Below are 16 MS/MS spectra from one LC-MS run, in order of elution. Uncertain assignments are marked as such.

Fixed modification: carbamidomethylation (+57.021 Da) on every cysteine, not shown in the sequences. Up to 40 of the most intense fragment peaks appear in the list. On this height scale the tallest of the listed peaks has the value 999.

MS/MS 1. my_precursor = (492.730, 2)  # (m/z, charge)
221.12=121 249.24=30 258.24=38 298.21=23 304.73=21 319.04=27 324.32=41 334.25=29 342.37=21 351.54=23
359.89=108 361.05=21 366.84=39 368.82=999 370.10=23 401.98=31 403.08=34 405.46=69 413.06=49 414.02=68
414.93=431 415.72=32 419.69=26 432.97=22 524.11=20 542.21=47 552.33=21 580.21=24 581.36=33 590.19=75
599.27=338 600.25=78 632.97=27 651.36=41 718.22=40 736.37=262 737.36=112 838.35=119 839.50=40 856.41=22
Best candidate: no reliable match

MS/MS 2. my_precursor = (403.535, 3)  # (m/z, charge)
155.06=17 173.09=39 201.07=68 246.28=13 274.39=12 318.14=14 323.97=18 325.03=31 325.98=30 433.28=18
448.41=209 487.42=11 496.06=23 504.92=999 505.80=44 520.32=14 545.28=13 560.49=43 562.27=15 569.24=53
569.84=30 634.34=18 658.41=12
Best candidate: AEMELFAAQAK (35%)
Interpreted peaks: [(173.09, "a2"), (201.07, "b2"), (504.92, "y9²⁺"), (560.49, "y10-H2O²⁺"), (569.24, "y10²⁺")]

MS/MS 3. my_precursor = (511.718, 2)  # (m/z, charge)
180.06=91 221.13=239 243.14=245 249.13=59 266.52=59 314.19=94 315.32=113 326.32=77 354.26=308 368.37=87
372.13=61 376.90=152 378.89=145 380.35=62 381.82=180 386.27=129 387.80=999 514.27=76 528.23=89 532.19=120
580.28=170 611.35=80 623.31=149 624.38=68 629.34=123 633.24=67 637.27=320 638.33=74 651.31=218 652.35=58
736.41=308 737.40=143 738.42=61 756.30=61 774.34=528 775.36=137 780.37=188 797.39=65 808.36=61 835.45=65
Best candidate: not identified

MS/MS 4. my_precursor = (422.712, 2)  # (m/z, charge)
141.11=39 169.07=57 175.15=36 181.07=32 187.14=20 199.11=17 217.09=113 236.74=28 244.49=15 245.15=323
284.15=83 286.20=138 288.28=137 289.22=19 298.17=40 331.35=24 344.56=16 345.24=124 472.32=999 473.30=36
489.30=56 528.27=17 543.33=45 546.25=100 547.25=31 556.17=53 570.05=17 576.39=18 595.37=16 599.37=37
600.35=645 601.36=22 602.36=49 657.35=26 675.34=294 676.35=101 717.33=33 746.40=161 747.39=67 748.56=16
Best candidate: DEGAPTVR (70%)
Interpreted peaks: [(175.15, "y1"), (217.09, "a2"), (236.74, "y4²⁺"), (245.15, "b2"), (284.15, "b3-H2O"), (345.24, "a4"), (472.32, "y4"), (473.30, "y4 M+1"), (543.33, "y5"), (600.35, "y6"), (601.36, "y6 M+1")]

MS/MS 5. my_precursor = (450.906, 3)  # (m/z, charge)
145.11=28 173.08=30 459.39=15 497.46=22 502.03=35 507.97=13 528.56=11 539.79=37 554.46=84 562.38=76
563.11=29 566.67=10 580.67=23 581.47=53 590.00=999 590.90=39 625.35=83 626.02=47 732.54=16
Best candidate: ATALTSSVM[Oxidation]QVAR (35%); VLFVCLGNICR (20%)
Interpreted peaks for the first candidate: [(145.11, "a2"), (173.08, "b2"), (554.46, "y10²⁺"), (590.00, "y11²⁺")]

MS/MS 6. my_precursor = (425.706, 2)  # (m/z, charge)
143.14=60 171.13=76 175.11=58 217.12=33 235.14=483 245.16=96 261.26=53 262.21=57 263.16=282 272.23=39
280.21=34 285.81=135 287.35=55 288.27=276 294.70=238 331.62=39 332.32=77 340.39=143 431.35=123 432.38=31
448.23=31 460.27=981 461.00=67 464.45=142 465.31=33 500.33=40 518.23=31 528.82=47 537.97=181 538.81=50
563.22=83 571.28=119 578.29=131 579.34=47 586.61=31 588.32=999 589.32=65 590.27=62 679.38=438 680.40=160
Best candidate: DFQGDLR (80%)
Interpreted peaks: [(175.11, "y1"), (235.14, "a2"), (245.16, "b2-H2O"), (263.16, "b2"), (285.81, "y5-H2O²⁺"), (288.27, "y2"), (294.70, "y5²⁺"), (448.23, "b4"), (460.27, "y4"), (563.22, "b5"), (571.28, "y5-NH3"), (588.32, "y5"), (589.32, "y5 M+1")]

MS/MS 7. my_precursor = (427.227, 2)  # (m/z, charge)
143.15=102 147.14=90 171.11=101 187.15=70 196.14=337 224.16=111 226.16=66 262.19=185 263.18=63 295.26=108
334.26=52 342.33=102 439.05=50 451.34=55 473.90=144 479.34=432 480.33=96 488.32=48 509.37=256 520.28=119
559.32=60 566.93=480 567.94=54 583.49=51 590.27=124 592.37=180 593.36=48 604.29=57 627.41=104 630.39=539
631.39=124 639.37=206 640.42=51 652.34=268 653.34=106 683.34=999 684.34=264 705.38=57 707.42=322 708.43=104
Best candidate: AVYLEMK (30%)
Interpreted peaks: [(143.15, "a2"), (147.14, "y1"), (171.11, "b2"), (334.26, "b3"), (342.33, "y5²⁺"), (520.28, "y4"), (559.32, "b5-NH3"), (683.34, "y5"), (684.34, "y5 M+1"), (707.42, "b6"), (708.43, "b6 M+1")]

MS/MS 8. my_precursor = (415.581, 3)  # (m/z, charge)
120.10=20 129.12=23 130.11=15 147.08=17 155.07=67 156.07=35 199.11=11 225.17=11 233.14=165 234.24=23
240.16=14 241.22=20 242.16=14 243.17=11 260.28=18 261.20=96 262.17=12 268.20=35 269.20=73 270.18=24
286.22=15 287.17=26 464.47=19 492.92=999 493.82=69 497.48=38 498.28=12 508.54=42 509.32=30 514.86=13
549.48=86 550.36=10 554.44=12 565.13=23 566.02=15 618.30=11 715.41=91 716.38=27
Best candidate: FLGVLPEDVKK (80%)
Interpreted peaks: [(129.12, "y1-H2O"), (233.14, "a2"), (261.20, "b2"), (492.92, "y9²⁺"), (549.48, "y10²⁺"), (715.41, "y6"), (716.38, "y6 M+1")]

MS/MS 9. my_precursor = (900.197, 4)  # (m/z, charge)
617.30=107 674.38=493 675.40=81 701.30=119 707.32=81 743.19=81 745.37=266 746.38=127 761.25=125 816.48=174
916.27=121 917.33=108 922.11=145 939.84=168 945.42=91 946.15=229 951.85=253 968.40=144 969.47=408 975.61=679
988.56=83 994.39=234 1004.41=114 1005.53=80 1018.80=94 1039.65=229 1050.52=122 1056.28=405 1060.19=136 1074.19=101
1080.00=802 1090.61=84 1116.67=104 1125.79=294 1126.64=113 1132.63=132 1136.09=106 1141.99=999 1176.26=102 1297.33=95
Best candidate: no reliable match

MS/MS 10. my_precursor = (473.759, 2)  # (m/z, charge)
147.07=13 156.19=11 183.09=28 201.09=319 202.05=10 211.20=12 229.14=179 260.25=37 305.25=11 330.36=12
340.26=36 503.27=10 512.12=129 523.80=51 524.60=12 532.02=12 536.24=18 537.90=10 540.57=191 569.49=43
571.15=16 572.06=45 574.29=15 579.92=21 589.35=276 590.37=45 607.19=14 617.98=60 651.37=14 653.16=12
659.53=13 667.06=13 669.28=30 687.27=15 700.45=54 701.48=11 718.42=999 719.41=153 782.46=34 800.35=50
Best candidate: DLEDTILK (80%)
Interpreted peaks: [(201.09, "a2"), (229.14, "b2"), (260.25, "y2"), (340.26, "b3-H2O"), (574.29, "b5"), (589.35, "y5"), (590.37, "y5 M+1"), (669.28, "b6-H2O"), (700.45, "y6-H2O"), (718.42, "y6"), (719.41, "y6 M+1"), (782.46, "b7-H2O"), (800.35, "b7")]

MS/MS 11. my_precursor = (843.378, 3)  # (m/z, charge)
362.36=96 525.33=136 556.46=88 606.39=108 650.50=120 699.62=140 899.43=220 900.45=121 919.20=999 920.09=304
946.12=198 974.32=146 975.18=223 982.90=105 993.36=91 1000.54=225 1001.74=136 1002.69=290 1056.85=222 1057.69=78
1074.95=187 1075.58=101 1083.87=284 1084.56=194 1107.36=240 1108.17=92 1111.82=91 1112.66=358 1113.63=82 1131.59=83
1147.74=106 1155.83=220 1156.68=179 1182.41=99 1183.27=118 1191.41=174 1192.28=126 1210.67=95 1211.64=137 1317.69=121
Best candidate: unidentified

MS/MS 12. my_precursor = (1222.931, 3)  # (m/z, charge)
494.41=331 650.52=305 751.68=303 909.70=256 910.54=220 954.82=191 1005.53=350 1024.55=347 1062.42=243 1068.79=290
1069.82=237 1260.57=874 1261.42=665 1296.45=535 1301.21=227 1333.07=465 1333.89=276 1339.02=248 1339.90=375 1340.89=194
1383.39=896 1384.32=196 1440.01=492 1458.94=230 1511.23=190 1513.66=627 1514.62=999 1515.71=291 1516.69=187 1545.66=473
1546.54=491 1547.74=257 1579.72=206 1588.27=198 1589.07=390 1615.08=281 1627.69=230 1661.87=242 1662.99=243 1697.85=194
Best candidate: no peptide assigned

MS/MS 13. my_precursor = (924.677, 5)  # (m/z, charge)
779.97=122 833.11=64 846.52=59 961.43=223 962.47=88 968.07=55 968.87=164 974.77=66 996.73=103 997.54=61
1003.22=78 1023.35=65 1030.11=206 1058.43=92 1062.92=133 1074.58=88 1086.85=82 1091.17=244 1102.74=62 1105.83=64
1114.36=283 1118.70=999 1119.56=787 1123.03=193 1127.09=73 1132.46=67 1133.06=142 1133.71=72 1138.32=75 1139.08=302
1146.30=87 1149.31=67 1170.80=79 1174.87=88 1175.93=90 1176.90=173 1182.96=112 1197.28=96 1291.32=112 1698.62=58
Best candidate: unassigned

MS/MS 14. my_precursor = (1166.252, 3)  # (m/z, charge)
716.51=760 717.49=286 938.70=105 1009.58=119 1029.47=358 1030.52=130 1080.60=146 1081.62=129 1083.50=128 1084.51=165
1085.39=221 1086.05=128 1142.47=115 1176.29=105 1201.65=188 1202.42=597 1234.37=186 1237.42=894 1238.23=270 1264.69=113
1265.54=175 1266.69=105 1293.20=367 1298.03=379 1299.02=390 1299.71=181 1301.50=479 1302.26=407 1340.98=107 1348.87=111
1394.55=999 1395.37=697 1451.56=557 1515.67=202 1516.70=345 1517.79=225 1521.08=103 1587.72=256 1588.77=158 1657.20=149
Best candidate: unknown

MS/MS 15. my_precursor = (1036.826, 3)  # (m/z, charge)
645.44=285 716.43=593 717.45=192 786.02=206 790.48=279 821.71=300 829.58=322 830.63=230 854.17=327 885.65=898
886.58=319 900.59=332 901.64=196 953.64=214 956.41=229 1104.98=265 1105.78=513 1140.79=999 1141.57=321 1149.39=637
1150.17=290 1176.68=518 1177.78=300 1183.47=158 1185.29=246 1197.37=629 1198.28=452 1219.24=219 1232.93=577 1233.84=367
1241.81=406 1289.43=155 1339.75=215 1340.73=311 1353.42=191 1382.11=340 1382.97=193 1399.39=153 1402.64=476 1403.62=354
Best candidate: no reliable match

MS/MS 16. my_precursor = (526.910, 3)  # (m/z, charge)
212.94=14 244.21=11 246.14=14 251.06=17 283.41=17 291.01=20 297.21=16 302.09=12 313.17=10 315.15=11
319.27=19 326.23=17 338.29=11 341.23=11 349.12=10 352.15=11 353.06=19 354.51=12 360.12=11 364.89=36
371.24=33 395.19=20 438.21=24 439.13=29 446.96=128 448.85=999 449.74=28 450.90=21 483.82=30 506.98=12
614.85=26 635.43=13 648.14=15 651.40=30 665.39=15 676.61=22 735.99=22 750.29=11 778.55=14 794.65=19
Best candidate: unknown

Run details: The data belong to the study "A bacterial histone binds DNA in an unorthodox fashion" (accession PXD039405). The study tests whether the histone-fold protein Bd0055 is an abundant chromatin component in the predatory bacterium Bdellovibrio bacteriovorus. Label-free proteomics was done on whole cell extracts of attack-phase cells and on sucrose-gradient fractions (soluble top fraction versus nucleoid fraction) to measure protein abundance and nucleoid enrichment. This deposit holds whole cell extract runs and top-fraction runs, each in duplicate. Sample details: organism: Bdellovibrio bacteriovorus; material: cells; extract: sucrose gradient top fraction (soluble cytosolic proteins); method: LTQ Orbitrap Velos, CID, 120 min stepped gradient. Digestion was done with trypsin. MS2 fragmentation method: CID. Expect fragment mass errors of up to 0.5 m/z.